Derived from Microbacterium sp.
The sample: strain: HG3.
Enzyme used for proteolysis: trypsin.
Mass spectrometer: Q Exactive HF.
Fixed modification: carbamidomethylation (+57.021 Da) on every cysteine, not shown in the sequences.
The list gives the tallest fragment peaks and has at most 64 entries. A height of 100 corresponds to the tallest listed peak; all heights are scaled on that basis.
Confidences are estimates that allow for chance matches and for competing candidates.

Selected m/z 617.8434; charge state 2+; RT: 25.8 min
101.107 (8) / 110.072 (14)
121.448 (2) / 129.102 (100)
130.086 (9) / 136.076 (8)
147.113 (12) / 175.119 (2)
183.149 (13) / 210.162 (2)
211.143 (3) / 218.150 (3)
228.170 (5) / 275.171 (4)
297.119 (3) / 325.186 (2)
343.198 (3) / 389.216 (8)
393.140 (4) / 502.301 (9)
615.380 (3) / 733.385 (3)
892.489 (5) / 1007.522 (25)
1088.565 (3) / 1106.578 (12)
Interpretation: KVDGGYILNGAK
Chance of being right: 0.99
Modifications: none; Theoretical neutral mass: 1233.6717 Da; Explained intensity: 87%; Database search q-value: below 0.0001; Observed mass: 1233.672 Da; Order not shown by the fragments: G4-Y6
Fragment matches: 101.107 [a1], 129.102 [y1-H2O], 130.086 [y1-NH3], 136.076 [immonium Y], 147.113 [y1], 210.162 [b2-H2O], 211.143 [b2-NH3], 218.150 [y2], 228.170 [b2], 275.171 [y3], 325.186 [b3-H2O], 343.198 [b3], 389.216 [y4], 393.140 [int DGGY], 502.301 [y5], 615.380 [y6], 733.385 [b7], 892.489 [y9], 1007.522 [y10], 1088.565 [b11], 1106.578 [y11]